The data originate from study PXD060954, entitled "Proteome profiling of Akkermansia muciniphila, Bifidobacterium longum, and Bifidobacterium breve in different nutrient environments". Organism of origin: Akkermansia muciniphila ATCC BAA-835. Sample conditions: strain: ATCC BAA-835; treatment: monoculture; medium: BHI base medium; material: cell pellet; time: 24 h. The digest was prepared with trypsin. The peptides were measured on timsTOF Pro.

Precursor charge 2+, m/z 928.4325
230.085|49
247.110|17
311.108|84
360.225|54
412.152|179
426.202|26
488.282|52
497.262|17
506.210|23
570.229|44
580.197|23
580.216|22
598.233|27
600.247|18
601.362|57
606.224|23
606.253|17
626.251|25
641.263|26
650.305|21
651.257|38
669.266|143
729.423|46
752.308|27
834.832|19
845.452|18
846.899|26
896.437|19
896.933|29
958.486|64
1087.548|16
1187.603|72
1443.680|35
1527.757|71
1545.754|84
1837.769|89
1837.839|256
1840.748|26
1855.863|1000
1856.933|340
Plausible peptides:
1. YM[+15.9949]TWATQNDQLQNVK: near certain
Formula: C80H122N22O27S
Precursor mass error: -3.6 ppm
Share of listed intensity explained: 65%
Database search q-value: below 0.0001
Source protein: Tetratricopeptide TPR_2 repeat protein (Amuc_1240, B2URI0)
Residues: 623-637
Taxon: Akkermansia muciniphila
Measured neutral mass: 1854.850 Da
Order not fixed by the main ion series: T6-Q7, N8-D9, N13-K15
Interpreted peaks:
230.085|49 (unassigned)
247.110|17 (unassigned)
311.108|84 (b(2))
360.225|54 (y(3))
412.152|179 (b(3))
426.202|26 (unassigned)
488.282|52 (y(4))
497.262|17 (unassigned)
506.210|23 (unassigned)
570.229|44 (unassigned)
580.197|23 (unassigned)
580.216|22 (b(4)-H2O)
598.233|27 (b(4))
600.247|18 (unassigned)
601.362|57 (y(5))
606.224|23 (unassigned)
606.253|17 (unassigned)
626.251|25 (unassigned)
641.263|26 (unassigned)
650.305|21 (unassigned)
651.257|38 (b(5)-H2O)
669.266|143 (b(5))
729.423|46 (y(6))
752.308|27 (b(6)-H2O)
834.832|19 (unassigned)
845.452|18 (unassigned)
846.899|26 (y(14) 2+)
896.437|19 (p-CH4SO 2+)
896.933|29 (p-CH4SO 2+ isotope)
958.486|64 (y(8))
1087.548|16 (unassigned)
1187.603|72 (y(10))
1443.680|35 (unassigned)
1527.757|71 (y(13)-H2O)
1545.754|84 (y(13))
1837.769|89 (unassigned)
1837.839|256 (unassigned)
1840.748|26 (unassigned)
1855.863|1000 (p)
1856.933|340 (unassigned)